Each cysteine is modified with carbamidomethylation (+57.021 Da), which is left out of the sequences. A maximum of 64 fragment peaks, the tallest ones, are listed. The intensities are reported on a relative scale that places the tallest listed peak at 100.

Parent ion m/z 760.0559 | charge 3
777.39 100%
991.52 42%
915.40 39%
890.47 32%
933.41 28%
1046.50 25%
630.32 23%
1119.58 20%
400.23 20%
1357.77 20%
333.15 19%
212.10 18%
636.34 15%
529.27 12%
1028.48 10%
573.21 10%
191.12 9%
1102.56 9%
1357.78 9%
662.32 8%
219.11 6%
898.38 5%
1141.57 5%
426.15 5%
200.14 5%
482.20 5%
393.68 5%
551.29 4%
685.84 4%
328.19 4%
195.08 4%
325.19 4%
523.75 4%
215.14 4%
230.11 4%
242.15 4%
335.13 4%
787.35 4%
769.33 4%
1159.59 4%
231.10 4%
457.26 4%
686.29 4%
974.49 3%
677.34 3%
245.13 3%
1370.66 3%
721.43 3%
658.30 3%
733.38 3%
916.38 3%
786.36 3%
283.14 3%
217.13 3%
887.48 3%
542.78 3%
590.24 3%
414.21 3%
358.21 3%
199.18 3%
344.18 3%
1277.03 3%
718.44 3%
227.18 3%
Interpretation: QGPCFLTELIQTIFTEQRP
Certainty: 0.99
Modified residues: only the fixed ones
Molecular formula: C102H160N26O31S
Theoretical neutral mass: 2277.1464 Da
Precursor mass error: -0.2 ppm
Matched intensity: 72%
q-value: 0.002
Source protein: Vitellogenin (NEMVEDRAFT_v1g205229, A7S177)
Position in protein: 420-438
Cleavage: one end was not made by the enzyme
Fragment matches: y3+ = 400.23; y4+ = 529.27; y5+ = 630.32; y6+ = 777.39; y7+ = 890.47; y8+ = 991.52; y9+ = 1119.58; b3+ = 283.14; b5+ = 590.24; b8+ = 933.41; b9+ = 1046.50; b10+ = 1159.59; y8-NH3+ = 974.49; y9-NH3+ = 1102.56; y9-H2O++ = 551.29; b4-NH3+ = 426.15; b5-NH3+ = 573.21; b6-NH3+ = 686.29; b7-H2O+ = 786.36; b7-NH3+ = 787.35; b8-H2O+ = 915.40; b9-H2O+ = 1028.48; b10-H2O+ = 1141.57; int. LI-CO = 199.18; int. QT-H2O = 212.10; int. LT = 215.14; int. LI = 227.18; int. QT = 230.11; int. TE = 231.10; int. IQ = 242.15; int. LTE = 344.18; int. EQR = 414.21; int. LTEL = 457.26

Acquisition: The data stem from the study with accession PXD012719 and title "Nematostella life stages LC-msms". Sample source (organism): Nematostella vectensis. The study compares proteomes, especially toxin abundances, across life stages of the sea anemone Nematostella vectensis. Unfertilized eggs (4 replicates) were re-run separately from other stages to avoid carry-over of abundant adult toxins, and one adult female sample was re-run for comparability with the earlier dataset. Enzyme used for proteolysis: trypsin. The spectra were recorded on Q Exactive. Processing: isotope clusters collapsed and converted to charge 1; other peaks left as measured.